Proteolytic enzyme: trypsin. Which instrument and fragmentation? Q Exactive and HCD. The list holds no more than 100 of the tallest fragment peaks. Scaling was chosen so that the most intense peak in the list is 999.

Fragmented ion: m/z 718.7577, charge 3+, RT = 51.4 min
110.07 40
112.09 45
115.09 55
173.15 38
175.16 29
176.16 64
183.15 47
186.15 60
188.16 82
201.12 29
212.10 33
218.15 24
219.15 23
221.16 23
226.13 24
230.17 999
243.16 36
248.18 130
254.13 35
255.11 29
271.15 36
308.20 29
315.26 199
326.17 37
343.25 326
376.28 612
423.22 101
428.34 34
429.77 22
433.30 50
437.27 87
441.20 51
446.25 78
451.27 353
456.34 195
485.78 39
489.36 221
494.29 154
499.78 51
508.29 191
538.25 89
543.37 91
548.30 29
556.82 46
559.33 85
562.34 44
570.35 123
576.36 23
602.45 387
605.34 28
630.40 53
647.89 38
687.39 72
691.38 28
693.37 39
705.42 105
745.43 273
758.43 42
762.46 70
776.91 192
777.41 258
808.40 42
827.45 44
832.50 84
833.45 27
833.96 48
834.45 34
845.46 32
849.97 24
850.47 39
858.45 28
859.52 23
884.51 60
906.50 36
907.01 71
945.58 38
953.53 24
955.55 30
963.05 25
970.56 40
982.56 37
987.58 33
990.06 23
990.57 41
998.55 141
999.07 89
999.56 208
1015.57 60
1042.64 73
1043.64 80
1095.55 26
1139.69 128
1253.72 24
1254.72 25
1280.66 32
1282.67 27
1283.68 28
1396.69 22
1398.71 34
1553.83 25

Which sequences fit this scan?
(+229.16)-LLSSDRNPPIDDLIK(+229.16) 0.99

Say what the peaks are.
immonium R-NH3 at 112.09 | internal LS at 201.12 | internal NP at 212.10 | intact tag at 230.17 | internal RN-CO at 243.16 | internal RN at 271.15 | internal PPI at 308.20 | a(1) at 315.26 | internal PID at 326.17 | b(1) at 343.25 | y(1) at 376.28 | internal PPID at 423.22 | a(2) at 428.34 | internal PIDD at 441.20 | b(6)++ at 451.27 | b(2) at 456.34 | y(2) at 489.36 | b(7)-NH3++ at 499.78 | b(7)++ at 508.29 | internal PPIDD at 538.25 | b(3) at 543.37 | b(8)-NH3++ at 548.30 | b(8)++ at 556.82 | y(8)++ at 570.35 | y(3) at 602.45 | b(9)++ at 605.34 | b(4) at 630.40 | y(10)++ at 705.42 | b(5) at 745.43 | b(12)++ at 776.91 | b(12)++ isotope at 777.41 | y(5) at 832.50 | b(13)++ at 833.45 | b(13)++ isotope at 833.96 | y(13)++ at 849.97 | y(13)++ isotope at 850.47 | b(6)-NH3 at 884.51 | y(14)++ at 906.50 | y(14)++ isotope at 907.01 | y(6) at 945.58 | a(7) at 987.58 | b(7)-NH3 at 998.55 | b(7) at 1015.57 | y(7) at 1042.64 | y(7) isotope at 1043.64 | y(8) at 1139.69

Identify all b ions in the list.
b1, b2, b3, b4, b5, b6, b7, b8, b9, b12 and b13.